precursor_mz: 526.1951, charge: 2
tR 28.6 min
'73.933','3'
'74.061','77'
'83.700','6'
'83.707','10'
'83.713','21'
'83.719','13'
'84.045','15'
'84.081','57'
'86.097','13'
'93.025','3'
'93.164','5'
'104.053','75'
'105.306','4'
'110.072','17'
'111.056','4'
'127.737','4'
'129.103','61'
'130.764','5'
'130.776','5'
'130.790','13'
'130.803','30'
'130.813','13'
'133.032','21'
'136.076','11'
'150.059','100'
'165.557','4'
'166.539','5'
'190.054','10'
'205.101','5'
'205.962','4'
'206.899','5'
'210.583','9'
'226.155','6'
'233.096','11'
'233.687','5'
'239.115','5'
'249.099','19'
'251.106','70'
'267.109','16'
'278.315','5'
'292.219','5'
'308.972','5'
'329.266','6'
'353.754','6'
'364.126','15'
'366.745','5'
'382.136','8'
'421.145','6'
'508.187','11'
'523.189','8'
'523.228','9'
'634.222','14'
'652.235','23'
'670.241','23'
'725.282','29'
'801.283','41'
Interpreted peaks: y1 +M 150.06 | y2 +T 251.11 | b2 +EH 267.11 | b3 +D 382.14 | b7 670.24 | b8 +M 801.28 | y2-18 233.10 | b2-18 249.10 | b3-18 364.13 | b4-18 421.15 | b7-18 652.24 | a2 239.12 | imm(T) 74.06 | imm(E-18) 84.05 | imm(M) 104.05 | imm(H) 110.07
Top hit: EHDGSSGMTM [99%]
Modified residues: none | Formula: C39H62N12O18S2 | Theoretical neutral mass: 1050.3746 Da | Error: +1.0 ppm | Share of listed intensity explained: 53% | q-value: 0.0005 | Protein's organism: Homo sapiens | Residues whose order the peaks leave open: E1-H2, G4-G7

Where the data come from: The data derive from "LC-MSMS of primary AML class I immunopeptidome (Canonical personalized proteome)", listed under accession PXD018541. The sample material stems from Homo sapiens. Conditions of this sample: material: leukemic blasts; clinical group: acute myeloid leukemia; extract: MHC class I peptides. No digest: the peptides were measured without adding a protease. The instrument in this experiment was Q Exactive HF.